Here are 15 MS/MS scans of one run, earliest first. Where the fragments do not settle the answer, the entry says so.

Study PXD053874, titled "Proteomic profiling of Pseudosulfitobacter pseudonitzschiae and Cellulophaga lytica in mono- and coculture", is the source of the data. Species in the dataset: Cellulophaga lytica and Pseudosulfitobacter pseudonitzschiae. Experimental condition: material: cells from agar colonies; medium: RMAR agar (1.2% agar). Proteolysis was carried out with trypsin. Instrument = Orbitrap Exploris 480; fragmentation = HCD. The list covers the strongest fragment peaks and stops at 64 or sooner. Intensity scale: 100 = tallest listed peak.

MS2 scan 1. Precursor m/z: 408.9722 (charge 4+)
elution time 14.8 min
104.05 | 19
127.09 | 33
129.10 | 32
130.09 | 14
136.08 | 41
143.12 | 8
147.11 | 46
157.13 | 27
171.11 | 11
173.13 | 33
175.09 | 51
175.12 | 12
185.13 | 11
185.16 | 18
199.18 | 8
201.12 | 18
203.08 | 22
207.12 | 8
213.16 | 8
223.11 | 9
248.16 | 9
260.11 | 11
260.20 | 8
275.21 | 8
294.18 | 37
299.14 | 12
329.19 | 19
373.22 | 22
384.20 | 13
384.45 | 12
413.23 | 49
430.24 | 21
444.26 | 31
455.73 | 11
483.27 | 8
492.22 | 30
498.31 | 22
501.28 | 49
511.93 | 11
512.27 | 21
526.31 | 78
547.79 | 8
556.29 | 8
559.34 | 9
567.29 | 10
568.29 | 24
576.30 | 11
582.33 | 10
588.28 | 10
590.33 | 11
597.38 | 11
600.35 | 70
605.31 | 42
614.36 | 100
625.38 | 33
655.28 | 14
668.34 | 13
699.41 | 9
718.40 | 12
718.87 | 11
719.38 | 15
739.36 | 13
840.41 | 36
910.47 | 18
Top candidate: VPTTVHC[+71.0371]DHLIQAK
Estimated confidence: 60%
Precursor neutral mass: 1631.860 Da
Identified fragments: y1 +K (147.11) | y9++ (568.29) | y11++ +TV (668.34) | y12++ +T (718.87) | y13+++ +P (511.93) | y13++++ (384.20) | y1-H2O (129.10) | y1-NH3 (130.09) | y2-NH3 (201.12)

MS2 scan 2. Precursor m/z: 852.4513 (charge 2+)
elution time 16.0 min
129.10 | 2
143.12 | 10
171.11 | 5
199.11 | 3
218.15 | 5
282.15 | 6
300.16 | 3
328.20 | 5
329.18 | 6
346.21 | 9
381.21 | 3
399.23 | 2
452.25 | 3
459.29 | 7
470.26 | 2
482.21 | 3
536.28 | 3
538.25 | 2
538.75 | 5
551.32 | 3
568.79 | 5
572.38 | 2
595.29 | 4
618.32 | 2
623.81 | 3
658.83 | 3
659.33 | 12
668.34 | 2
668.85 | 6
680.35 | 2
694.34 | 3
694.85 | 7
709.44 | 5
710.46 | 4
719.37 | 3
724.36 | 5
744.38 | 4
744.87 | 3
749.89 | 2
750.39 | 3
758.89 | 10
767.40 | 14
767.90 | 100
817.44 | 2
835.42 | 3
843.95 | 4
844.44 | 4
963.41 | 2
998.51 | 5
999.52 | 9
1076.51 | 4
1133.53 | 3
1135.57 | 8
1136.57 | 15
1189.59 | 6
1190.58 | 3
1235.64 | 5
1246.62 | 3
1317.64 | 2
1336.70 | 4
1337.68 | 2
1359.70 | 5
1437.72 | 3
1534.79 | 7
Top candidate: AVPTTVHC[+71.0371]DHLIQAK
Estimated confidence: 90%
Precursor neutral mass: 1702.888 Da
Identified fragments: y2 +AK (218.15) | y3 +Q (346.21) | y4 +I (459.29) | y5 +L (572.38) | y6 +H (709.44) | y8 +C[+71.0371]D (998.51) | y9 +H (1135.57) | y11++ +TV (668.34) | y13++ +PT (767.40) | b2 +AV (171.11) | b5 +PTT (470.26) | y1-H2O (129.10) | y3-H2O (328.20) | y3-NH3 (329.18) | y13-NH3++ (758.89) | b5-H2O (452.25) | b6-H2O (551.32) | a2 (143.12) | prec-NH3++ (843.95) | int(PTT-H2O) (282.15) | int(PTT) (300.16) | int(VPTT) (399.23) | int(PTTVH) (536.28) | prec-NH3++ isotope (844.44)

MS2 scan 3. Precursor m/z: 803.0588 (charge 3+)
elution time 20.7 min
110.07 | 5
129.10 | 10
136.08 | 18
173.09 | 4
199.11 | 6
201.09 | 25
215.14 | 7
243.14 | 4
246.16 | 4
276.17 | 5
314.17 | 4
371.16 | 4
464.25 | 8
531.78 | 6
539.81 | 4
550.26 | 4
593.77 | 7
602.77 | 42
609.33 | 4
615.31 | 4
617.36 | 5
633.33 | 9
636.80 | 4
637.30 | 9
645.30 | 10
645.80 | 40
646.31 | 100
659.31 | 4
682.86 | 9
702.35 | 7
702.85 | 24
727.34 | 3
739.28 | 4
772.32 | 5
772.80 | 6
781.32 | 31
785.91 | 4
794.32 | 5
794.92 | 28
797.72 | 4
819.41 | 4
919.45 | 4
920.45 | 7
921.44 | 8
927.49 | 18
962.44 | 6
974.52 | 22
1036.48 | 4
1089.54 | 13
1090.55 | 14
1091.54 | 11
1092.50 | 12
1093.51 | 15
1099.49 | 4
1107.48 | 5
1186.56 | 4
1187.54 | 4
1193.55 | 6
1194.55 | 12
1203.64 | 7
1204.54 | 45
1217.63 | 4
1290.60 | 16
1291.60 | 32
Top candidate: LTNGKEVNAYIPGEGHNLQEHS
Estimated confidence: 90%
Elemental formula: C103H159N31O36; Error: -0.8 ppm; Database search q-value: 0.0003; Precursor neutral mass: 2406.155 Da
Identified fragments: y6 (727.34) | y10 (1107.48) | y11 +P (1204.54) | y11++ (602.77) | y12++ +I (659.31) | b2 +LT (215.14) | b9 (927.49) | b9++ (464.25) | b10 +Y (1090.55) | b11 +I (1203.64) | y11-H2O++ (593.77) | H immonium (110.07) | Y immonium (136.08)

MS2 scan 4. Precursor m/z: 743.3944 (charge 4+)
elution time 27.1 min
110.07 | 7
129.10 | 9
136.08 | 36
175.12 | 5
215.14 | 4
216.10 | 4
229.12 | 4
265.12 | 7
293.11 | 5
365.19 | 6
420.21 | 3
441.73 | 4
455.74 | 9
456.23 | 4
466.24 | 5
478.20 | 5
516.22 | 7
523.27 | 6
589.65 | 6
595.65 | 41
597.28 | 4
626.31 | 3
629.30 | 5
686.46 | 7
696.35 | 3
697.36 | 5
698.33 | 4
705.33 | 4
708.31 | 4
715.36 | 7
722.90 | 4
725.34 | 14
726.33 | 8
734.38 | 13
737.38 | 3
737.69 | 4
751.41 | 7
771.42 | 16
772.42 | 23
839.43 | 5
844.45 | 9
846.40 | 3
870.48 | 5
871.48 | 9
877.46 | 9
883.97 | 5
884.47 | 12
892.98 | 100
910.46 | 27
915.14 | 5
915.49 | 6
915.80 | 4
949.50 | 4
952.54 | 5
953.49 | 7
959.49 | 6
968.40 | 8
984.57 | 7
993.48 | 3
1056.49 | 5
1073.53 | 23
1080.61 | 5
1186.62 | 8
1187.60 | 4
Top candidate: LTN(-17.03)GKEVNAYIPGEGHNLQEHSIVLVR
Estimated confidence: 50%
Runners-up: LTNGKEVN(-17.03)AYIPGEGHNLQEHSIVLVR (confidence 20%)
Localization is not certain.
Precursor neutral mass: 2969.548 Da
Identified fragments, assuming the first: y1 +R (175.12) | y6 (686.46) | y8 +EH (952.54) | y9 +Q (1080.61) | y12++ +HNL (722.90) | y13++ +G (751.41) | y15++ +GE (844.45) | y16++ +P (892.98) | y16+++ (595.65) | y17++ +I (949.50) | b2 +LT (215.14) | b6 (626.31) | b8 +VN (839.43) | b8++ (420.21) | b9 +A (910.46) | b9++ (455.74) | b10 +Y (1073.53) | b11 +I (1186.62) | y16-H2O++ (883.97) | y16-NH3++ (884.47) | b10-NH3 (1056.49) | int(EV) (229.12) | int(HNL) (365.19) | int(PGEGH) (478.20) | H immonium (110.07) | Y immonium (136.08)

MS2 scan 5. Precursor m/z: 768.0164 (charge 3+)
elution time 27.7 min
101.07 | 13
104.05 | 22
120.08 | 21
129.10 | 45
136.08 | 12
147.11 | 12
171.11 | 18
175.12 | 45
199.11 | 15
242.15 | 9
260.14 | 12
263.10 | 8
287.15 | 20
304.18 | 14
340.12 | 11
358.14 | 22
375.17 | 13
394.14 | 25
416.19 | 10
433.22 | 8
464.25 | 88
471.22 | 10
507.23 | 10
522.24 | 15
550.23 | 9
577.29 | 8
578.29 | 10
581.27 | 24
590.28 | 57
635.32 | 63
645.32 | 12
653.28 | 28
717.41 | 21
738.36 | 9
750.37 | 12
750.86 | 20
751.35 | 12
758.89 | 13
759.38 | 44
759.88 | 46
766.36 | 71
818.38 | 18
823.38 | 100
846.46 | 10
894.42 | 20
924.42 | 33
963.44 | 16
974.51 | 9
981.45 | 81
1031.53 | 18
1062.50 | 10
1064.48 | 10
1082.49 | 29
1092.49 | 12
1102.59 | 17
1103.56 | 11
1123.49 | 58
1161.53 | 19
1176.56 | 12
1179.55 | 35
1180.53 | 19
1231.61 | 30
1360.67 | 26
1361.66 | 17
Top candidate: MKDFMIQGGDPTGTGMGNPGYK
Estimated confidence: 99%
Elemental formula: C98H152N26O32S3; Error: +2.0 ppm; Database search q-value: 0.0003; Precursor neutral mass: 2301.027 Da
Identified fragments: y1 +K (147.11) | y4 +PGY (464.25) | y5 +N (578.29) | y6 +G (635.32) | y8 +GM (823.38) | y9 +T (924.42) | y10 +G (981.45) | y11 +T (1082.49) | y12 +P (1179.55) | y12++ (590.28) | b2 +MK (260.14) | b3 +D (375.17) | b4 +F (522.24) | b5 +M (653.28) | b6 +I (766.36) | b7 +Q (894.42) | b10 +GGD (1123.49) | y1-H2O (129.10) | y10-H2O (963.44) | y11-H2O (1064.48) | y12-H2O (1161.53) | y12-H2O++ (581.27) | int(PT-CO) (171.11) | int(PT) (199.11) | int(IQ) (242.15) | int(DF) (263.10) | int(QGGD) (358.14) | int(DFM) (394.14) | int(DFMI) (507.23) | Q immonium (101.07) | M immonium (104.05) | F immonium (120.08) | Y immonium (136.08)

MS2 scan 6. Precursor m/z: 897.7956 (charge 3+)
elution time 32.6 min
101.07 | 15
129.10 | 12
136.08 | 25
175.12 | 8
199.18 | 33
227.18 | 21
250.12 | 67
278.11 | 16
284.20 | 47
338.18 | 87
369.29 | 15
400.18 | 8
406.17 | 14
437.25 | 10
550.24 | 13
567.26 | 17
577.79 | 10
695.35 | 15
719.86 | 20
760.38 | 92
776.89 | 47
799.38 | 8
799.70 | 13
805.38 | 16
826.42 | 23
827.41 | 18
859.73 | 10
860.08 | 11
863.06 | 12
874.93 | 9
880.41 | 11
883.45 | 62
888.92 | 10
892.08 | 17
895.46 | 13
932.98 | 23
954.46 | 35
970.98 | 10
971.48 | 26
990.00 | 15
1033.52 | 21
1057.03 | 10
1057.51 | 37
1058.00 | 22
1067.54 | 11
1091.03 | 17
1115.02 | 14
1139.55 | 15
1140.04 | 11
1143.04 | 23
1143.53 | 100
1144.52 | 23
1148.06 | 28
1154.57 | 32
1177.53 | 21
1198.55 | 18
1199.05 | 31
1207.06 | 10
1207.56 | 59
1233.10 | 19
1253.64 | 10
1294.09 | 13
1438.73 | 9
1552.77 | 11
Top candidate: ILGLNDSNVNVNGGAVSLGHPLGCSGAR
Estimated confidence: 90%
Precursor neutral mass: 2690.365 Da
Identified fragments: y1 +R (175.12) | y6 (550.24) | y8 +PL (760.38) | y10 +GH (954.46) | y11 +L (1067.54) | y12 +S (1154.57) | y12++ (577.79) | y16++ (719.86) | y17 +N (1552.77) | y17++ (776.89) | y18++ +V (826.42) | y19++ +N (883.45) | y20++ +V (932.98) | y21++ +N (990.00) | y22++ +S (1033.52) | y23++ +D (1091.03) | y24++ +N (1148.06) | y26++ +GL (1233.10) | b2 +IL (227.18) | b3 +G (284.20) | b12 (1253.64) | b15 +GGA (1438.73) | y9-NH3 (880.41) | y19-NH3++ (874.93) | a2 (199.18) | int(GLND) (400.18)

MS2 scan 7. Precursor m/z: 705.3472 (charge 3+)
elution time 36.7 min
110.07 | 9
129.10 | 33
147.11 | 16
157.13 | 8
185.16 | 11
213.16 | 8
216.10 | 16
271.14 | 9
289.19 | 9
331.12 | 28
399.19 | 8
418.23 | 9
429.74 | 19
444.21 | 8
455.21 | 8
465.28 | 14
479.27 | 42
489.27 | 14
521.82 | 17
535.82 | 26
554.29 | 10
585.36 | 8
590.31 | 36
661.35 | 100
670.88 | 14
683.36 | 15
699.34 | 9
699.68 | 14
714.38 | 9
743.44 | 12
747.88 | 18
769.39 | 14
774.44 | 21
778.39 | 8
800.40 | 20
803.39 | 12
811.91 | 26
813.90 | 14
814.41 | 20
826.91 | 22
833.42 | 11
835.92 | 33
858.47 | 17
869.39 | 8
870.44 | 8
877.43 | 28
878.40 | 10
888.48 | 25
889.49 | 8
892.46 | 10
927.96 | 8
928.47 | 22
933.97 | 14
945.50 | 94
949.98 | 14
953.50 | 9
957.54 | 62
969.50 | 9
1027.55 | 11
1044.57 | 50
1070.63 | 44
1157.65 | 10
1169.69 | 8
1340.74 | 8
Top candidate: TNDLAGDGTTTATVLAQSIVK and a calcium ion in place of two protons (+37.947 Da), position not fixed by the fragments
Estimated confidence: 25%
Precursor neutral mass: 2113.020 Da
Identified fragments: y1 +K (147.11) | y16++ (800.40) | y17++ +A (835.92) | y18++ +L (892.46) | y19++ +D (949.98) | b2 +TN (216.10) | b3 +D (331.12) | b4 +L (444.21) | y1-H2O (129.10) | y17-H2O++ (826.91) | prec-NH3+++ (699.68)

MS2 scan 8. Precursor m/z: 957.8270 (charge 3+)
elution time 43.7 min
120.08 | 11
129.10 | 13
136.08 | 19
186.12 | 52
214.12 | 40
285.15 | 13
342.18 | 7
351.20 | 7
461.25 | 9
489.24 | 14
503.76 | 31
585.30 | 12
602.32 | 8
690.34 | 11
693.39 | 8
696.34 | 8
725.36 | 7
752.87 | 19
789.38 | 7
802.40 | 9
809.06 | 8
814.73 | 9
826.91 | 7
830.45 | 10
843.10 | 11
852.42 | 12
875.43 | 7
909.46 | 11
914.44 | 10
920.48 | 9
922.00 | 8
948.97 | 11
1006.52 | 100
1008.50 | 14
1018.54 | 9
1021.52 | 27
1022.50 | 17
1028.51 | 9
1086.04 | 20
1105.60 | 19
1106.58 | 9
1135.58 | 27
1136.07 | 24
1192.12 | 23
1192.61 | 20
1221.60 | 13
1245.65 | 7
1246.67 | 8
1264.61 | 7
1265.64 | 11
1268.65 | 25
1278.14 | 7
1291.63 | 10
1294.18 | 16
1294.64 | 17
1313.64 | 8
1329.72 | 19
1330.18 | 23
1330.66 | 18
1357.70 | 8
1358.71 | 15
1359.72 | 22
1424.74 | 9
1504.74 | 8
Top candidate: unassigned
Precursor neutral mass: 2870.459 Da

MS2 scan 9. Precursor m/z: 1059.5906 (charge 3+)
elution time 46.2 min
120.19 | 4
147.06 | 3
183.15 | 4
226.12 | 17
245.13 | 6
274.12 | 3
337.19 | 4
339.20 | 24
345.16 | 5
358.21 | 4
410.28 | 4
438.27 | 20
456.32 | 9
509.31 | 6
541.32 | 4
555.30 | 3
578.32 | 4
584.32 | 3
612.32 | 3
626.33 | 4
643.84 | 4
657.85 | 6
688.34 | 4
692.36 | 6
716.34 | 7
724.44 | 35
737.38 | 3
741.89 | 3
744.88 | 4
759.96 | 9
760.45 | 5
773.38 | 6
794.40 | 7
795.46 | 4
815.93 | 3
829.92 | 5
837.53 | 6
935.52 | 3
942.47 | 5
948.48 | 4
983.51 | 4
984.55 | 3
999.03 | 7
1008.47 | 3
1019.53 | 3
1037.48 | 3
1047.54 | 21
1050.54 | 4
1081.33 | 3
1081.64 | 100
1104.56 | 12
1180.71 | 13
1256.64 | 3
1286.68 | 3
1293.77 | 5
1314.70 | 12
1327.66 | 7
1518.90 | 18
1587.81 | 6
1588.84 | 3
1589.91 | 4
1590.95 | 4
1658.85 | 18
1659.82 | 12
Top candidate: FAIPHGGGGPGVGPIC[+71.0371]VAPQLVPFLPGNPVIK
Estimated confidence: 90%
Precursor neutral mass: 3175.750 Da
Identified fragments: y4 (456.32) | y7 +PGN (724.44) | y8 +L (837.53) | y10 +PF (1081.64) | y10++ (541.32) | y11 +V (1180.71) | y12 +L (1293.77) | y14 +PQ (1518.90) | y14++ (759.96) | y15++ +A (795.46) | b8 (737.38) | b9 +G (794.40) | b11 +PG (948.48) | b12 +V (1047.54) | b13 +G (1104.56) | b15 +PI (1314.70) | b15++ (657.85) | b16++ +C[+71.0371] (744.88) | b17 +V (1587.81) | b18 +A (1658.85) | b18++ (829.92) | b20++ +PQ (942.47) | b21++ +L (999.03) | int(PQ) (226.12) | int(PF) (245.13) | int(C[+71.0371]V) (274.12) | int(PQL) (339.20) | int(C[+71.0371]VA) (345.16) | int(PFL) (358.21) | int(PQLV) (438.27) | int(PIC[+71.0371]VA) (555.30) | int(PFLPGN) (626.33)

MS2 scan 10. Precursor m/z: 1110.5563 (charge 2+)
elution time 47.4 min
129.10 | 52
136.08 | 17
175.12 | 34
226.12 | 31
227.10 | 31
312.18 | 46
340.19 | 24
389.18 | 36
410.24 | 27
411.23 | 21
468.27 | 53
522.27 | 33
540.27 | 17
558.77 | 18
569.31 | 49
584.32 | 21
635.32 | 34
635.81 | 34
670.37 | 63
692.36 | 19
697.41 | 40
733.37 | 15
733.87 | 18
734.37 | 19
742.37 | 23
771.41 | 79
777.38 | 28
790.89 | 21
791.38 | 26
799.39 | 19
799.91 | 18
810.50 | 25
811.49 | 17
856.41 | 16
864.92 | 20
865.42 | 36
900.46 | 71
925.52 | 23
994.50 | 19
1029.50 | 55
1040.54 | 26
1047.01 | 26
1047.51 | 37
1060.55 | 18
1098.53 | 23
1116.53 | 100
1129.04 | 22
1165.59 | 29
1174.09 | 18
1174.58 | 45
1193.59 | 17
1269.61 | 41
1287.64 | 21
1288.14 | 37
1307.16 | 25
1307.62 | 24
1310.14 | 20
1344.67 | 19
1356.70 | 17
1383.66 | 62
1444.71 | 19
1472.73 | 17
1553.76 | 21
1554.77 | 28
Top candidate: KPLNMILDDGGDLTN(+0.98)M(+15.99)VLDK at M+1
Estimated confidence: 55%
Runners-up: KPLNMILDDGGDLTNM(+15.99)VLDK at M+2 (confidence 5%)
Deamidation and a 13C precursor both add about 1 Da.
Precursor neutral mass: 2219.098 Da (M+1 peak)
Identified fragments, assuming the first: b5 (584.32) | b6 +I (697.41) | b7 +L (810.50) | b8 +D (925.52) | b9 +D (1040.54) | b12 +GGD (1269.61) | b12++ (635.32) | b14++ +LT (742.37) | b15++ +N(+0.98) (799.91) | y1-H2O (129.10) | y9-H2O (1047.51) | b14-H2O++ (733.37) | b14-NH3++ (733.87) | b15-H2O++ (790.89) | b15-NH3++ (791.38) | b14-NH3++ isotope (734.37)

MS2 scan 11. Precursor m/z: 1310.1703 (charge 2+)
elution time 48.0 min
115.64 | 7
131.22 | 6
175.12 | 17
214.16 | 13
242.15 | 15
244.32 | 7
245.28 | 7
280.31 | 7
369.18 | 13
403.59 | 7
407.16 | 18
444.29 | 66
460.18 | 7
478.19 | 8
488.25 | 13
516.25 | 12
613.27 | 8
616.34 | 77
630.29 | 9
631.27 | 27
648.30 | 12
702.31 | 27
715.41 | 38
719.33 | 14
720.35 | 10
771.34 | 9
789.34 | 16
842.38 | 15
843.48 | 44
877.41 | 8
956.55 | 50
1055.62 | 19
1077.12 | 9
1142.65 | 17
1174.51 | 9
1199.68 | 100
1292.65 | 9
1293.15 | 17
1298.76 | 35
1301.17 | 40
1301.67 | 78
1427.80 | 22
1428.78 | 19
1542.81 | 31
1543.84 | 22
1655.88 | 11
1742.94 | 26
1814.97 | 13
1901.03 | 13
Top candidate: QLSGFDASASLDEVGSVLQVGDGIVR
Estimated confidence: 99%
Elemental formula: C112H183N31O41; Error: +2.8 ppm; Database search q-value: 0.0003; Precursor neutral mass: 2618.326 Da
Identified fragments: y1 +R (175.12) | y4 +GIV (444.29) | y6 +GD (616.34) | y7 +V (715.41) | y8 +Q (843.48) | y9 +L (956.55) | y10 +V (1055.62) | y11 +S (1142.65) | y12 +G (1199.68) | y13 +V (1298.76) | y14 +E (1427.80) | y15 +D (1542.81) | y16 +L (1655.88) | y17 +S (1742.94) | y19 +SA (1901.03) | b2 +QL (242.15) | b6 (648.30) | b7 +A (719.33) | b9 +SA (877.41) | b4-NH3 (369.18) | b5-NH3 (516.25) | b6-H2O (630.29) | b6-NH3 (631.27) | b7-NH3 (702.31) | b8-NH3 (789.34) | a2 (214.16) | prec-H2O++ (1301.17) | prec-NH3++ (1301.67) | int(SGFD) (407.16)

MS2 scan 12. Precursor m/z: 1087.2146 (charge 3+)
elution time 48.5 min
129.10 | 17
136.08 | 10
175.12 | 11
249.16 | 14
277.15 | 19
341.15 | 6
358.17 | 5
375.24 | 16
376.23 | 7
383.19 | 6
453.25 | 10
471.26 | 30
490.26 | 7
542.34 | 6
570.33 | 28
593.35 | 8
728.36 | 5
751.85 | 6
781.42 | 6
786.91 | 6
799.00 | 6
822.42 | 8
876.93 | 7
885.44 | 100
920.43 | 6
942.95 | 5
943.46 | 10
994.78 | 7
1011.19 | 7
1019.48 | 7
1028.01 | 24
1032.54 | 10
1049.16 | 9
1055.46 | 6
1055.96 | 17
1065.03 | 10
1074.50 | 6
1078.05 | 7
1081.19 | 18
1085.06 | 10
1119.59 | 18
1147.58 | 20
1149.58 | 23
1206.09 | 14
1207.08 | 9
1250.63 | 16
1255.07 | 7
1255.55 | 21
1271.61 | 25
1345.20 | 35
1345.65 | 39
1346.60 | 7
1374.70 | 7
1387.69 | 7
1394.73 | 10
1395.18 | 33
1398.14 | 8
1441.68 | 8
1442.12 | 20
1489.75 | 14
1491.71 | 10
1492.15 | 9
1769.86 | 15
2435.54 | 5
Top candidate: DNKLVFMNEIGLDPGIDHMSAMQVIDSIR at M+1
Estimated confidence: 90%
Elemental formula: C140H228N38O45S3; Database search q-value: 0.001; Precursor neutral mass: 3258.622 Da (M+1 peak)
Identified fragments: y1 +R (175.12) | y3 +SI (375.24) | y4 +D (490.26) | y9 (1032.54) | y10 +S (1119.59) | y11 +M (1250.63) | y12 +H (1387.69) | y13++ +D (751.85) | y16 +PGI (1769.86) | y16++ (885.44) | y17++ +D (942.95) | y19++ +GL (1028.01) | y22++ +NEI (1206.09) | y23++ +M (1271.61) | b3 +DNK (358.17) | b4 +L (471.26) | b5 +V (570.33) | b12 (1374.70) | b13 +D (1489.75) | b15++ +PG (822.42) | y16-NH3++ (876.93) | y19-NH3++ (1019.48) | b3-NH3 (341.15) | b4-H2O (453.25) | b5-NH3++ (277.15) | b9-NH3 (1074.50) | prec-NH3+++ (1081.19) | int(GLDP) (383.19) | y17++ isotope (943.46)

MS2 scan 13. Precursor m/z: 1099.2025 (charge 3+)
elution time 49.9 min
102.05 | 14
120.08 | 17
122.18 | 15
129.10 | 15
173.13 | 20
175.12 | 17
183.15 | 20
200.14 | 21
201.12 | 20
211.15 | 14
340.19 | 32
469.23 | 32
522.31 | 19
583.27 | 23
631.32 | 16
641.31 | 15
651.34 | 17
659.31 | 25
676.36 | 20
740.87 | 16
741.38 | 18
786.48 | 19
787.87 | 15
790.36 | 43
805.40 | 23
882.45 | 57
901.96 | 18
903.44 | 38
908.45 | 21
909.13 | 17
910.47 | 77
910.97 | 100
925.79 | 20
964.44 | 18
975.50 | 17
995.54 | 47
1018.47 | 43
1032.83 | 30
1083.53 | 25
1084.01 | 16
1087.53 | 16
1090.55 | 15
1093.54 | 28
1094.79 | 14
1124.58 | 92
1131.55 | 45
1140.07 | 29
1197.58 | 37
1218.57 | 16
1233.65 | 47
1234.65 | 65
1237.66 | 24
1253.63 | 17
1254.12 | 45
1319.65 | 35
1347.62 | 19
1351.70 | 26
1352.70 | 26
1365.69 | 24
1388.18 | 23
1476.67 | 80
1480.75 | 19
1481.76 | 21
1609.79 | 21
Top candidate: SLFSSHMIDLSEEPIEENIEICKEYLAR
Estimated confidence: 90%
Precursor neutral mass: 3294.586 Da
Identified fragments: y1 +R (175.12) | y4 +YLA (522.31) | y5 +E (651.34) | y7 +CK (882.45) | y8 +I (995.54) | y9 +E (1124.58) | y10 +I (1237.66) | y11 +N (1351.70) | y11++ (676.36) | y12 +E (1480.75) | y12++ (740.87) | y13 +E (1609.79) | y13++ (805.40) | y15++ +PI (910.47) | y21++ (1253.63) | b2 +SL (201.12) | b6 (659.31) | b7 +M (790.36) | b8 +I (903.44) | b9 +D (1018.47) | b10 +L (1131.55) | b11 +S (1218.57) | b12 +E (1347.62) | b13 +E (1476.67) | y15-NH3++ (901.96) | b6-H2O (641.31) | a2 (173.13) | a6 (631.32) | prec-NH3+++ (1093.54) | int(PI-CO) (183.15) | int(PI) (211.15) | int(EPI) (340.19) | int(EEPI) (469.23) | int(PIEEN) (583.27) | E immonium (102.05) | F immonium (120.08) | y12++ isotope (741.38) | y15++ isotope (910.97) | y21++ isotope (1254.12) | y11 isotope (1352.70) | y12 isotope (1481.76)

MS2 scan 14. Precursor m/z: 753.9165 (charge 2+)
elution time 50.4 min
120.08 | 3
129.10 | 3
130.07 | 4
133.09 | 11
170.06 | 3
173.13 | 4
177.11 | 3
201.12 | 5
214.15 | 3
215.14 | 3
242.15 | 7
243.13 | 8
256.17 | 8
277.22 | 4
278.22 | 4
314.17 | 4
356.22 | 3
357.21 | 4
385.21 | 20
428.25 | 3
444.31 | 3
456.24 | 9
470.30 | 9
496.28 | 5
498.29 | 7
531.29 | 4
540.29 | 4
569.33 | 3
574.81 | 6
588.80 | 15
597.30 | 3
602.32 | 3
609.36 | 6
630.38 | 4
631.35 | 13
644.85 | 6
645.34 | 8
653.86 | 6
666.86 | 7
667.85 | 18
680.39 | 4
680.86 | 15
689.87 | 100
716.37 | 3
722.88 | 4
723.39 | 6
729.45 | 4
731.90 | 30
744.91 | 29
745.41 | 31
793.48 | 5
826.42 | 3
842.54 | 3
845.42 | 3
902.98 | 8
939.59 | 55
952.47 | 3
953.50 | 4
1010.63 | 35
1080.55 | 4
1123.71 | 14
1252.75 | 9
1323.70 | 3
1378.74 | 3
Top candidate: unassigned
Precursor neutral mass: 1505.818 Da

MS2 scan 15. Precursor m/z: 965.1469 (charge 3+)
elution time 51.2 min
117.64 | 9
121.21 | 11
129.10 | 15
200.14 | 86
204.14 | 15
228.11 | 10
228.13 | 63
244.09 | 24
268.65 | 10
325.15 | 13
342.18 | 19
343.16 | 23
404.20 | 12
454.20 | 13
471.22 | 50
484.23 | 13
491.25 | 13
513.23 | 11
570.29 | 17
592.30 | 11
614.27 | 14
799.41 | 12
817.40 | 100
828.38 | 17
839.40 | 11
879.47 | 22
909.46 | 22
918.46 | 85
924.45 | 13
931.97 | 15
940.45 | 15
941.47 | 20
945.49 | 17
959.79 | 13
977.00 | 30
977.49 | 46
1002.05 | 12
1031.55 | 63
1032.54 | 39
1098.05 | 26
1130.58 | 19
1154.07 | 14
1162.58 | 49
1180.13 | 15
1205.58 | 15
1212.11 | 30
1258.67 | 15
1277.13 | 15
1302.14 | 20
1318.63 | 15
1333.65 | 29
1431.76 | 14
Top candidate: unidentified
Precursor neutral mass: 2892.419 Da